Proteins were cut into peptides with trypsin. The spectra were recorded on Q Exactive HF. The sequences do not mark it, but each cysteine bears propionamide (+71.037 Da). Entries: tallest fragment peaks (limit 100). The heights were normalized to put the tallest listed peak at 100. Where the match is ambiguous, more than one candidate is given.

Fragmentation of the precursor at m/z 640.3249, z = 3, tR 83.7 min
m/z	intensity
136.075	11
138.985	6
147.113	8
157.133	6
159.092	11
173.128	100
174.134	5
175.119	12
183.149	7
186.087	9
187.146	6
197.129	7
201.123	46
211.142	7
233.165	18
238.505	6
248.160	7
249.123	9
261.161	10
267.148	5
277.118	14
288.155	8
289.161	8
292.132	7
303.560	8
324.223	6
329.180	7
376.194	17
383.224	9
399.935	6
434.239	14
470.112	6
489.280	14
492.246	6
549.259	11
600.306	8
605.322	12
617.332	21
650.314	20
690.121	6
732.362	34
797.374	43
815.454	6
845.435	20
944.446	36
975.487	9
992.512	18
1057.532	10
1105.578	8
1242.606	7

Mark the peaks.
147.113 (y1); 248.160 (y2); 434.239 (y3); 549.259 (y4); 650.314 (y5); 797.374 (y6); 944.446 (y7); 1057.532 (y8); 1242.606 (y10); 201.123 (b2); 288.155 (b3); 383.224 (b4-H2O); 173.128 (a2); 186.087 (int(GQ)); 233.165 (int(LF-CO)); 249.123 (int(FT)); 261.161 (int(LF)); 277.118 (int(FE)); 159.092 (imm(W)); 174.134 (a2 iso1)

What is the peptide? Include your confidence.
SISLFEGQLFFTDWTK [99%]

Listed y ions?
y1, y2, y3, y4, y5, y6, y7, y8 and y10.